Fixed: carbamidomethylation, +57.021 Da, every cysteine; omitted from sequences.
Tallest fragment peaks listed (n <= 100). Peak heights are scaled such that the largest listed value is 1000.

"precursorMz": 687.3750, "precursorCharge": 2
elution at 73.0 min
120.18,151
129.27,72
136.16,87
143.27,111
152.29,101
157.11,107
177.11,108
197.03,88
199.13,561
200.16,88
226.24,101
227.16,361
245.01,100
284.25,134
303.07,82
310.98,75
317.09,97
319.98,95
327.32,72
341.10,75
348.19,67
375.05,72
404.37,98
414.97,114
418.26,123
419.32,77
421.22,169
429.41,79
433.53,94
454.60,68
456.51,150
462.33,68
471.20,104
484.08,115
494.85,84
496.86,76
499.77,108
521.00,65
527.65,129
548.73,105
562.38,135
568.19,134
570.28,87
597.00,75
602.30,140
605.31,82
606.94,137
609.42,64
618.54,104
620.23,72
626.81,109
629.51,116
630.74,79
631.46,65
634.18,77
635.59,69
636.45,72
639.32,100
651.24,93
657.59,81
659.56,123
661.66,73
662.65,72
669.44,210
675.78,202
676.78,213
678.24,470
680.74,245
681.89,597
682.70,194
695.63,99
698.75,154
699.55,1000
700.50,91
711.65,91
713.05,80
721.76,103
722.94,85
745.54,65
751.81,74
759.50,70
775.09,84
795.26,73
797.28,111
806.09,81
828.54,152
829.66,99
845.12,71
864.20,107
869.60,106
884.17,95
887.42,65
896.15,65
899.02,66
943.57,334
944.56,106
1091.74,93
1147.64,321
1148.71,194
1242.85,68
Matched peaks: 120.18 imm. F, 157.11 y1-H2O+, 199.13 a2+, 227.16 b2+, 284.25 b3+, 414.97 y8++, 418.26 y4+, 602.30 y6+, 678.24 p-H2O++, 699.55 y7+, 700.50 y7+ iso1, 828.54 y8+, 829.66 y8+ iso1, 943.57 y9+, 944.56 y9+ iso1, 1147.64 y11+, 1148.71 y11+ iso1, 1242.85 y12-H2O+
Peptide candidates:
1. LLGFDEPAITAAR: confident, 99%
Mods: none
Molecular formula: C62H100N16O19
Theoretical neutral mass: 1372.7351 Da
Precursor mass error: +0.3 ppm
Matched intensity: 34%
Bond coverage: 7 of 12
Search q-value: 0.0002
Residues the ladder does not order: A8-I9, T10-R13

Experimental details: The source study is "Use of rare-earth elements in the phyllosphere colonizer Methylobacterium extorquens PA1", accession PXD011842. The sample was prepared from Methylorubrum extorquens PA1. Recorded for this sample: strain: PA1; material: bacterial cells; setting: in planta (Arabidopsis thaliana phyllosphere). Protein cleavage by trypsin. These are HCD spectra acquired on Orbitrap Fusion. Fragment masses are of low resolution, good to about 0.5 m/z.